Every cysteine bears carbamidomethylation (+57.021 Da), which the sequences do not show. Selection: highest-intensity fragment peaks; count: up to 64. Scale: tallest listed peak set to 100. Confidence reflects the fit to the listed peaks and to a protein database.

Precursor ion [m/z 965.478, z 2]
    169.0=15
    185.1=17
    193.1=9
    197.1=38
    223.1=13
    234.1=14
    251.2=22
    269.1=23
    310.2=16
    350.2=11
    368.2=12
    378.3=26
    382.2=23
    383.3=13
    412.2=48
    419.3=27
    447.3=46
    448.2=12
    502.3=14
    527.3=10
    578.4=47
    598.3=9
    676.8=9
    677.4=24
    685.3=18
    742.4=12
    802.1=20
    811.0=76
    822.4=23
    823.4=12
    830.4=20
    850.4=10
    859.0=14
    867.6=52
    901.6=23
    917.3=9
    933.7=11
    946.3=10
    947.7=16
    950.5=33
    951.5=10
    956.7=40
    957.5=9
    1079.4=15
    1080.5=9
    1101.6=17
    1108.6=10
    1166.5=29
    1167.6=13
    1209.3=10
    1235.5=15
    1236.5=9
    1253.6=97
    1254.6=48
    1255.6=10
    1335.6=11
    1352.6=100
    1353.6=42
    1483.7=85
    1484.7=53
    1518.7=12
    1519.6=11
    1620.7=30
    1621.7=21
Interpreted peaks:
y1 +R[Label:13C(6)15N(4)] 185.1
y3 +LN 412.2
y4 +D 527.3
y5 +A 598.3
y6 +S 685.3
y7 +H 822.4
y8 +Q 950.5
y9 +E 1079.4
y10 +S 1166.5
y11 +S 1253.6
y12 +V 1352.6
y12++ 676.8
y13 +M 1483.7
y13++ 742.4
y14 +H 1620.7
y14++ 811.0
y15++ +L 867.6
b2 +PV 197.1
b3 +L 310.2
b4 +H 447.3
b5 +M 578.4
b6 +V 677.4
b10 1108.6
b14 1518.7
y11-H2O 1235.5
y12-NH3 1335.6
a2 169.0
a4 419.3
precursor-H2O++ 956.7
b4 iso1 448.2
y7 iso1 823.4
y8 iso1 951.5
y9 iso1 1080.5
y10 iso1 1167.6
y11-H2O iso1 1236.5
y11 iso1 1254.6
y12 iso1 1353.6
y13 iso1 1484.7
b14 iso1 1519.6
y14 iso1 1621.7
Ranked matches:
1) PVLHMVSSEQHSADLNR[Label:13C(6)15N(4)]	99%
Modifications: a heavy SILAC label on R17; Elemental formula: C74[13C]6H130N22[15N]4O27S; Calculated mass: 1928.9402 Da; Bond coverage: 14 of 16; Protein: Tyrosine-protein phosphatase non-receptor type 12 (PTPN12, Q05209); Position in protein: 391-407; Taxon: Homo sapiens; Precursor neutral mass: 1928.941 Da; Stretches of unproven order: P1-V2, L15-N16

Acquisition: The material is from Homo sapiens. The mass spectrometer used for acquisition was Orbitrap Fusion. Fragments were measured at unit resolution, so match them within 0.5 m/z.